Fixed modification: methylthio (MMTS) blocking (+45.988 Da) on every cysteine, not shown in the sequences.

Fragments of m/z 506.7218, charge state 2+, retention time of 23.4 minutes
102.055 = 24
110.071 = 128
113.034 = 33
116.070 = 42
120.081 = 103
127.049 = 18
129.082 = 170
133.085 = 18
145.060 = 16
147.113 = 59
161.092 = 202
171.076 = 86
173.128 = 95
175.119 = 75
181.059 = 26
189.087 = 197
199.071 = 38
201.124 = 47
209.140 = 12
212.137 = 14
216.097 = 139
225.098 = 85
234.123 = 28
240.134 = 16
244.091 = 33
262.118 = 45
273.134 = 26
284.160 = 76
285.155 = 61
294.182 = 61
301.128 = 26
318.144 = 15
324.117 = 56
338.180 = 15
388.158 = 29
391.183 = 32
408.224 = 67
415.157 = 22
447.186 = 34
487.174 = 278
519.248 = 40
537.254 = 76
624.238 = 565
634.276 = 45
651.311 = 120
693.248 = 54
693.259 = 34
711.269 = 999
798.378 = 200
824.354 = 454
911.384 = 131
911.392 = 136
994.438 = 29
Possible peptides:
1) TSLSHYCR: 99%
PTMs: only the fixed ones; Chemical formula: C41H65N13O13S2; Matched intensity: 67%; Cleavages seen: 7 of 7; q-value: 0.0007; Protein match: Ribulose bisphosphate carboxylase large chain (rbcL, O03042); Position in protein: 278-285; Specificity: one end was not made by the enzyme; Stretches of unproven order: none
Peak labels: 711.269 [y5], 624.238 [y4], 824.354 [y6], 487.174 [y3], 161.092 [a2], 189.087 [b2], 911.384 [y7], 110.071 [immonium H], 173.128 [SL-CO internal], 171.076 [b2-H2O], 225.098 [SH internal], 284.160 [b3-H2O], 175.119 [y1], 324.117 [y2], 201.124 [SL internal], 447.186 [y7-H2O 2+], 693.259 [y5-H2O], 388.158 [SHY internal], 273.134 [HY-CO internal], 301.128 [HY internal], 338.180 [LSH internal]

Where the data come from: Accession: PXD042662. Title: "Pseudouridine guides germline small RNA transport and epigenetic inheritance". Species sampled: Arabidopsis thaliana. Conditions of this sample: extract: anti-GFP immunoprecipitation. The sample was digested using trypsin. Acquisition instrument: Orbitrap Exploris 480.